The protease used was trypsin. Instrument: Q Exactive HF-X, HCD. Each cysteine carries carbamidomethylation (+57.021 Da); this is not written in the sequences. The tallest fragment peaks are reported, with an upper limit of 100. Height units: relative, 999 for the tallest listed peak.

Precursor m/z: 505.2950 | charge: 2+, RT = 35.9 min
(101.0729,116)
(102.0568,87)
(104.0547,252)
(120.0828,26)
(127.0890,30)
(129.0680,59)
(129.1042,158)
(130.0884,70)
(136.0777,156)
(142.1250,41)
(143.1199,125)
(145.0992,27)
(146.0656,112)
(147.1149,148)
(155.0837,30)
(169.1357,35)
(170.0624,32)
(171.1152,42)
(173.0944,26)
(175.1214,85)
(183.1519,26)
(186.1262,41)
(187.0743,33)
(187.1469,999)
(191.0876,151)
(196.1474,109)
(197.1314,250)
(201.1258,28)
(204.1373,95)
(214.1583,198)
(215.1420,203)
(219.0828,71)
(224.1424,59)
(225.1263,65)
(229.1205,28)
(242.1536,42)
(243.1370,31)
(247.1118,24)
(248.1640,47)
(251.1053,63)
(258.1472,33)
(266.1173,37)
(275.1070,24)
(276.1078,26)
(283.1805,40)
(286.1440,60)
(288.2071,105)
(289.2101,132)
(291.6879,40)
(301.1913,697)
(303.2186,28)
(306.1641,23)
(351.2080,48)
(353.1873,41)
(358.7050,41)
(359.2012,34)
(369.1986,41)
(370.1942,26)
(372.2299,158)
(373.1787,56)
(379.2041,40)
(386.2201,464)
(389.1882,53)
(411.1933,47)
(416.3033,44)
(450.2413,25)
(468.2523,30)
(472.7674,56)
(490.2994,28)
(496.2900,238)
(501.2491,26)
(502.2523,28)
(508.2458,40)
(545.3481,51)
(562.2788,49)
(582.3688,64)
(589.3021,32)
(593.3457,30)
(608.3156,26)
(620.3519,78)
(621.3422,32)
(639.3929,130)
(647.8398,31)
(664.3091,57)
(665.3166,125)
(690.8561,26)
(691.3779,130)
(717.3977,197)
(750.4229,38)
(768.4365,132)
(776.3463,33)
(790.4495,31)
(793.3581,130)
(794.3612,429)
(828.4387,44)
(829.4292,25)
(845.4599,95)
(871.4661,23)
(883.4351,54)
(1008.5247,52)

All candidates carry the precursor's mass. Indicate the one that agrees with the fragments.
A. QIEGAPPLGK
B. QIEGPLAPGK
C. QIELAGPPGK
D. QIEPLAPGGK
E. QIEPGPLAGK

QIEGPLAPGK, candidate B. Matched b and y ions stand at 7 for A, 9 for B, 6 for C, 6 for D and 6 for E.

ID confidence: firm, 99%
Peak identities:
  101.0729 a1
  102.0568 Imm-E
  129.1042 y1-18
  130.0884 y1-17
  147.1149 y1
  186.1262 y2-18
  204.1373 y2
  214.1583 a2
  224.1424 b2-18
  225.1263 b2-17
  242.1536 b2
  283.1805 y3-18
  291.6879 y6^2+
  301.1913 y3
  353.1873 b3-18
  372.2299 y4
  411.1933 b4-17
  496.2900 parent-18^2+
  508.2458 b5-17
  582.3688 y6
  620.3519 b6-18
  639.3929 y7
  750.4229 y8-18
  768.4365 y8
  845.4599 b9-18